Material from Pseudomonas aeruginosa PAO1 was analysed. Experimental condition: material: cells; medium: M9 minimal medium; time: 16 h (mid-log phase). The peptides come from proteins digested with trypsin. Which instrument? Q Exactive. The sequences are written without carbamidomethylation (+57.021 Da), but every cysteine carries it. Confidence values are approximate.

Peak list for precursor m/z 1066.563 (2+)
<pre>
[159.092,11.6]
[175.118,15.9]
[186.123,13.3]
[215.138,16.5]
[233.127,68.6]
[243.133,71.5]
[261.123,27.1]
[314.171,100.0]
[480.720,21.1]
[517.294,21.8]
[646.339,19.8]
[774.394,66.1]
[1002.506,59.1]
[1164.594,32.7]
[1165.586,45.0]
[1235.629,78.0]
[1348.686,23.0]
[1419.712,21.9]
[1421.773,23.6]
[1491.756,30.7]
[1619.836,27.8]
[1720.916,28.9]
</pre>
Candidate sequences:
  IEAVTGAAALAYLNGAEEQLK (confidence 0.90)
PTMs: none
Formula: C94H154N24O32
Bonds covered: 8 of 20
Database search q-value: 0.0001
Order taken from the database: I1-E2, V4-A9, Y12-N14, G15-A16, E18-K21
Labelled peaks:
<pre>
[159.092,11.6] "none"
[175.118,15.9] "none"
[186.123,13.3] "none"
[215.138,16.5] "a(2)"
[233.127,68.6] "none"
[243.133,71.5] "b(2)"
[261.123,27.1] "none"
[314.171,100.0] "b(3)"
[480.720,21.1] "none"
[517.294,21.8] "y(4)"
[646.339,19.8] "y(5)"
[774.394,66.1] "y(7)"
[1002.506,59.1] "none"
[1164.594,32.7] "y(10)"
[1165.586,45.0] "none"
[1235.629,78.0] "y(11)"
[1348.686,23.0] "y(12)"
[1419.712,21.9] "none"
[1421.773,23.6] "none"
[1491.756,30.7] "none"
[1619.836,27.8] "none"
[1720.916,28.9] "none"
</pre>